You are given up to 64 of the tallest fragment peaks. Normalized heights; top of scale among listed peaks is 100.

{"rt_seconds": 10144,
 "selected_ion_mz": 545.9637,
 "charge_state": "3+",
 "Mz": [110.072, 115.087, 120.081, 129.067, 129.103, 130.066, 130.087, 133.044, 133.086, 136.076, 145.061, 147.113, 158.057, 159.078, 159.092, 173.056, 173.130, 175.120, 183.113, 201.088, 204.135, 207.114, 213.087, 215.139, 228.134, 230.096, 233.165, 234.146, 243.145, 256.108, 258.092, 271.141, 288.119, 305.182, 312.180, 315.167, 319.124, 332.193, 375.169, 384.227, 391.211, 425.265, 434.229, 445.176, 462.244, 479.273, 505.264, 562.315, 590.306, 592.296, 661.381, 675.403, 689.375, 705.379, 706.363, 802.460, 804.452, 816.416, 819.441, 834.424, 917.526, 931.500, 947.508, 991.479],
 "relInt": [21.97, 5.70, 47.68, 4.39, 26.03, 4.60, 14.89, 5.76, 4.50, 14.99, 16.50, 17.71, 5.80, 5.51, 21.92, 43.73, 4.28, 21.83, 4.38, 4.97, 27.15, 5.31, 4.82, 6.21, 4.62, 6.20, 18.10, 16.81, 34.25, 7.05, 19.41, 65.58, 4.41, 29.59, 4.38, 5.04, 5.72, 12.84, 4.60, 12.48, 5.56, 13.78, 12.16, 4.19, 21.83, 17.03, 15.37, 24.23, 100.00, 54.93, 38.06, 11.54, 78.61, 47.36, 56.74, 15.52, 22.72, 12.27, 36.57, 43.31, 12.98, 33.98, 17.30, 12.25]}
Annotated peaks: 590.306: b(5), 689.375: b(6), 592.296: y(6), 120.081: imm(F), 705.379: y(7), 834.424: y(8), 661.381: a(6), 931.500: b(8), 305.182: y(3), 129.103: y(1)-18, 562.315: a(5), 462.244: b(4), 147.113: y(1), 947.508: y(9), 234.146: y(2), 802.460: b(7), 505.264: y(5), 130.087: y(1)-17, 816.416: y(8)-18, 434.229: y(4), 391.211: b(3), 159.078: internal-SA, 201.088: internal-AE, 228.134: internal-QV, 288.119: internal-SAE
ID: RSFAQVLELSAEASK
Estimated probability: 0.99
Next best: nothing close
PTMs: none
Formula: C71H118N20O24
Precursor error: +4.0 ppm
Explained intensity: 53%
Bonds covered: 12 of 14
Species: Homo sapiens
Stretches of unproven order: R1-F3

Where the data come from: Organism(s): Homo sapiens. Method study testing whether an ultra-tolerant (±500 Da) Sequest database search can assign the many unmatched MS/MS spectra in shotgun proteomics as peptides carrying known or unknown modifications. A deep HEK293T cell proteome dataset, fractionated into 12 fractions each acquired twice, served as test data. Experimental condition: strain: HEK293T; material: cells; method: Q Exactive, data-dependent MS/MS. Digested with trypsin. Fragmented using HCD.